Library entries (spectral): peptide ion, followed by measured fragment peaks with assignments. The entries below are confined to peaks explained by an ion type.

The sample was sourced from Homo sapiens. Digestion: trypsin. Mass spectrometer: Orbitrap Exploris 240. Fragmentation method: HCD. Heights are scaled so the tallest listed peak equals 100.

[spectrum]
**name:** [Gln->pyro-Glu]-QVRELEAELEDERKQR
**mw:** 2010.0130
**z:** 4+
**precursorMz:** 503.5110
ProductMz|norm. int.|Annotation
537.287|100|y8^2
637.327|83|y10^2
358.711|77|y5^2
496.250|77|b4
609.335|76|b5
738.376|70|b6
102.055|66|Imm-E
601.809|58|y9^2
480.746|51|y7^2
592.804|29|y9-18^2
809.413|28|b7
581.340|25|a5
468.256|23|a4
175.119|23|y1
416.224|23|y6^2
692.844|19|y11-18^2
701.850|16|y11^2
938.453|16|b8
710.382|15|a6
471.739|14|y7-18^2
201.087|14|int EA
294.190|13|y4^2
173.092|12|int EA-28
367.207|11|b3
215.138|10|int EL-28
431.271|10|y3
528.776|10|y8-17^2
628.815|8|y10-17^2
243.133|8|int EL
183.112|7|a2
349.706|6|y5-18^2
112.087|6|Imm-R-17
303.177|5|y2
591.323|4|b5-18
814.414|4|y6-17
720.364|4|b6-18
407.713|4|y6-17^2
528.280|4|y8-18^2
183.077|4|int EA-18
479.224|4|b4-17
781.417|4|a7
791.402|4|b7-18
910.459|4|a8
360.685|3|b6-18^2
920.443|3|b8-18
699.385|3|y5-17
285.677|3|y4-17^2
943.458|3|y7-17
248.629|3|b4^2
286.149|3|y2-17
587.373|2|y4
716.409|2|y5
225.123|2|int EL-18
Confidence in the match: confident

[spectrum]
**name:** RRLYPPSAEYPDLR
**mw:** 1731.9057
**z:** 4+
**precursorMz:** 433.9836
ProductMz|norm. int.|Annotation
136.076|100|Imm-Y
288.203|86|y2
535.790|74|b9^2
500.283|41|y4
471.268|31|b8^2
435.751|21|b7^2
250.645|20|y4^2
175.119|18|y1
403.228|18|y3
102.055|17|Imm-E
572.331|10|b4-17
343.709|10|b5^2
426.743|9|b7-18^2
663.341|9|y5
158.095|7|y1-17
392.233|7|b6^2
271.176|6|y2-17
112.087|4|Imm-R-17
Confidence in the match: confident

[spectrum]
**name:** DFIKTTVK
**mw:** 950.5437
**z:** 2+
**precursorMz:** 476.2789
ProductMz|norm. int.|Annotation
129.102|100|y1-18
235.107|83|a2
147.112|45|y1
130.086|39|y1-17
576.371|36|y5
689.455|34|y6
263.102|34|b2
120.081|28|Imm-F
448.274|20|y4
246.180|20|y2
430.263|9|y4-18
345.231|8|y6^2
418.764|8|y7^2
347.227|6|y3
558.358|6|y5-18
504.278|5|b4
376.187|5|b3
101.108|5|Imm-K
605.328|4|b5
Confidence in the match: confident